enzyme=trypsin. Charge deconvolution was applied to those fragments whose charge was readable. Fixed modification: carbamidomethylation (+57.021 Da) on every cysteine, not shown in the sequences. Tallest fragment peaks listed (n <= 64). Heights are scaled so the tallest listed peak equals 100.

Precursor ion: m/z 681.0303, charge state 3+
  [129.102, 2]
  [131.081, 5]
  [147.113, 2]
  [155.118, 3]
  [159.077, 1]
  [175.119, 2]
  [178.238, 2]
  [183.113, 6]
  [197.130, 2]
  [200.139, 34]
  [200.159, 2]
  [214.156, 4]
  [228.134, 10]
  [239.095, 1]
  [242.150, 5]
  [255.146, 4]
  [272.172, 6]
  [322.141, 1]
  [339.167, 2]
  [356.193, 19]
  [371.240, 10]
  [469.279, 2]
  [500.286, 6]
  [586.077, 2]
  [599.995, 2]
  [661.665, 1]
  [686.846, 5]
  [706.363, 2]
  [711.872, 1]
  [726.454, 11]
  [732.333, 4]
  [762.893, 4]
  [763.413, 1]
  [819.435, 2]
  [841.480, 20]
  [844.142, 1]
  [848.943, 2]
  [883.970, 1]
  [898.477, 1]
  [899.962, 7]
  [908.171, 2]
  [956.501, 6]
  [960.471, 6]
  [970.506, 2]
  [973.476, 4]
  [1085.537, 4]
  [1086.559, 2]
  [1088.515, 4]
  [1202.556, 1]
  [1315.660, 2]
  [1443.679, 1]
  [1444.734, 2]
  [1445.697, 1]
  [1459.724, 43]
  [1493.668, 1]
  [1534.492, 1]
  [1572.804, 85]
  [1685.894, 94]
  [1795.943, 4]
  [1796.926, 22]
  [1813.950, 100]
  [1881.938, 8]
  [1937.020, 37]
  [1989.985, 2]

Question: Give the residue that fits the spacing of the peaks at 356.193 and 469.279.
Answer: Subtraction gives 113.086, which matches the residue mass of leucine or isoleucine (L/I) (113.084).

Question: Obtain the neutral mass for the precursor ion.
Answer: First m/z − 1.00728, then × 3: 2040.069 Da.

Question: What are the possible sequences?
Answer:
#1 NLQILSMREN[Deamidated]DLIEVPR: 0.98

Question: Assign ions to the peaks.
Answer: 175.119: y1; 272.172: y2; 371.240: y3; 500.286: y4; 726.454: y6; 841.480: y7; 956.501: y8; 1085.537: y9; 686.846: y11²⁺; 1459.724: y12; 1572.804: y13; 1685.894: y14; 1813.950: y15; 228.134: b2; 356.193: b3; 469.279: b4; 255.146: y2-NH3; 1795.943: y15-H2O; 1796.926: y15-NH3; 898.477: y15-H2O²⁺; 339.167: b3-NH3; 762.893: b13-NH3²⁺; 200.139: a2; 197.130: internal VP; 214.156: internal LQ-CO; 242.150: internal LQ

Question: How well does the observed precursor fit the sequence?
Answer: The mass error is +0.8 ppm, as the calculated m/z is 681.0297.